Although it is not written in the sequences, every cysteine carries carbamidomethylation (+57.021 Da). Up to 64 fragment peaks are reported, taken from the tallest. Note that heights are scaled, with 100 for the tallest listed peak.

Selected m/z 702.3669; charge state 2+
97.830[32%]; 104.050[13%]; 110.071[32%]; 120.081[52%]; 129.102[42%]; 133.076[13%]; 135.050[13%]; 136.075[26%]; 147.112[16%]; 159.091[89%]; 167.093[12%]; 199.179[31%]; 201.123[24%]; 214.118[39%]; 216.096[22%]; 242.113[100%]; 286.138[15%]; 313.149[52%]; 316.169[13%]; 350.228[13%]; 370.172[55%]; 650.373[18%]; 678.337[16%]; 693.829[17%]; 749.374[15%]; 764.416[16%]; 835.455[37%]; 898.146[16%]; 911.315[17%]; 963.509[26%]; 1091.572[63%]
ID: [+27.9949]-NVAGAQANFALATK
Certainty: probable
PTMs: formylation on the N-terminus; Chemical formula: C61H98N18O20; Calculated monoisotopic mass: 1402.7205 Da; Cleavages seen: 8 of 13; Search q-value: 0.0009; Protein's organism: Flavobacterium johnsoniae; Order not shown by the fragments: N1-V2, F9-T13
Annotation: 120.081 -> immonium F, 129.102 -> y1-H2O, 147.112 -> y1, 214.118 -> a2, 242.113 -> b2, 313.149 -> b3, 370.172 -> b4, 650.373 -> y6, 764.416 -> y7, 835.455 -> y8, 963.509 -> y9, 1091.572 -> y11

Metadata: Sampled organism(s): Flavobacterium johnsoniae. Experimental condition: strain: CJ1827 (streptomycin-resistant derivative of ATCC 17061); material: cell lysate; medium: Casitone Yeast Extract (CYE); extract: anti-GFP co-immunoprecipitation after DSSO cross-linking. The enzyme used for digestion was trypsin. Instrument: Q Exactive Plus. Charge deconvolution was applied to those fragments whose charge was readable.